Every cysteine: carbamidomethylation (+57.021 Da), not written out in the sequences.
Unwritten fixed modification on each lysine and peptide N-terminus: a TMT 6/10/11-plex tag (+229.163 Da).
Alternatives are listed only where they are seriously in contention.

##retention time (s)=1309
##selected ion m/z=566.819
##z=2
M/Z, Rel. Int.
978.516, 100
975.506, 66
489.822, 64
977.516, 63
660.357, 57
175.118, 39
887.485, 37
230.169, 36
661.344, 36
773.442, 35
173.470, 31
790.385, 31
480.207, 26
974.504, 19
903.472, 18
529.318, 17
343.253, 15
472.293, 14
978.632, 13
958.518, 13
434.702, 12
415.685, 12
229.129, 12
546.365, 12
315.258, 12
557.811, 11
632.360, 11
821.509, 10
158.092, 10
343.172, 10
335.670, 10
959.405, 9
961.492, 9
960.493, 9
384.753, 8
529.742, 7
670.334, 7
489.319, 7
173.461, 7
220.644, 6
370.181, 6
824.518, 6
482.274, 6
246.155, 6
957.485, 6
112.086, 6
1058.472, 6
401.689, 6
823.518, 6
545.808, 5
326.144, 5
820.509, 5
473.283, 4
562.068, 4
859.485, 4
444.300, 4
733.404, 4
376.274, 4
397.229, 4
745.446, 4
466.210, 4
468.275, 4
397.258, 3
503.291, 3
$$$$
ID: LEGMLNAR
Confidence: 99%
PTMs: only the fixed ones
Backbone bonds with an ion: 7 of 7
Taxon: Chaetomium thermophilum
Precursor neutral mass: 1131.623 Da
Ions assigned: 112.086 [imm(R-NH3)], 158.092 [y(1)-NH3], 175.118 [y(1)], 229.129 [y(2)-NH3], 230.169 [intact tag], 246.155 [y(2)], 315.258 [a(1)], 343.172 [y(3)-NH3], 343.253 [b(1)], 444.300 [a(2)], 472.293 [b(2)], 473.283 [y(4)], 529.318 [b(3)], 557.811 [p-H2O 2+], 632.360 [a(4)], 660.357 [b(4)], 661.344 [y(6)], 745.446 [a(5)], 773.442 [b(5)], 790.385 [y(7)], 859.485 [a(6)], 887.485 [b(6)], 958.518 [b(7)]

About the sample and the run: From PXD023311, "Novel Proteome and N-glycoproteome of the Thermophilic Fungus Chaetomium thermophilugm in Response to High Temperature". Biological source: Thermochaetoides thermophila. Recorded for this sample: strain: CGMCC 3.17990; material: mycelium; medium: CCM medium; time: 3 days growth; temperature: 30, 50 and 55 °C mixed in one TMT set; fraction: 14. The digest was prepared with trypsin. The peptide ions were fragmented by HCD; the mass spectrometer was Q Exactive Plus.